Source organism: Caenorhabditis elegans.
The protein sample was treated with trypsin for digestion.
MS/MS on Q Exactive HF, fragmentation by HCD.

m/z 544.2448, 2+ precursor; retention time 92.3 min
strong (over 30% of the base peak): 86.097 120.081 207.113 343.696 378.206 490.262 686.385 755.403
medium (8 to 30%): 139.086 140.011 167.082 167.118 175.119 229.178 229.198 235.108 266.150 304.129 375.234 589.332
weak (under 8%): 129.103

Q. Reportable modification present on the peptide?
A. Reportable modification: yes; phosphorylation on S3.

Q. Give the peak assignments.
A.
86.097,imm(L/I)
120.081,imm(F)
175.119,y1
207.113,a2
235.108,b2
304.129,b3-H3PO4
343.696,y6++
375.234,y3
378.206,y7-H3PO4++
490.262,y4
589.332,y5
686.385,y6
755.403,y7-H3PO4

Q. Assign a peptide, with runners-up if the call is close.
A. SFS(+79.97)PVDSLR (confidence 99%)

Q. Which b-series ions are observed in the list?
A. b2.

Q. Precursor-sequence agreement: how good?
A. The expected m/z is 544.2446, making the error +0.3 ppm.

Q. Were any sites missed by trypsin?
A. None were missed.

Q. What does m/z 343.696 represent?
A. The identity of the m/z 343.696 peak is y6++: the last 6 residues (PVDSLR), charge 2+.